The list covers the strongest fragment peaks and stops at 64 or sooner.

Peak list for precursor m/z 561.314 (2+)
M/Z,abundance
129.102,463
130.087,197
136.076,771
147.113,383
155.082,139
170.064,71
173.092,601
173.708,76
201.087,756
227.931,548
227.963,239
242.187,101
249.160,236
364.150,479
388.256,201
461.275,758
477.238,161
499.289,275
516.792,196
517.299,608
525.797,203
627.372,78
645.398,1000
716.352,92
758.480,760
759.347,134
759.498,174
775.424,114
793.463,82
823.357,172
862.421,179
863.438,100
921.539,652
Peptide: AEYLKEQIK [likely]; or AEYLKEQLK [unlikely]
Neutral mass: 1120.613 Da
Fragment ions, assuming the first: 147.113 (y_1), 388.256 (y_3), 517.299 (y_4), 645.398 (y_5), 758.480 (y_6), 921.539 (y_7), 461.275 (y_7^2), 525.797 (y_8^2), 201.087 (b_2), 364.150 (b_3), 477.238 (b_4), 862.421 (b_7), 129.102 (y_1-H2O), 130.087 (y_1-NH3), 242.187 (y_2-H2O), 499.289 (y_4-H2O), 516.792 (y_8-H2O^2), 173.092 (a_2), 136.076 (imm. Y)

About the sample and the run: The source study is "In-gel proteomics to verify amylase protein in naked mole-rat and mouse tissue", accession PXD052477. Organisms in this study: Mus musculus and Heterocephalus glaber. Cleaved with trypsin. Measured on Orbitrap Exploris 480 (HCD).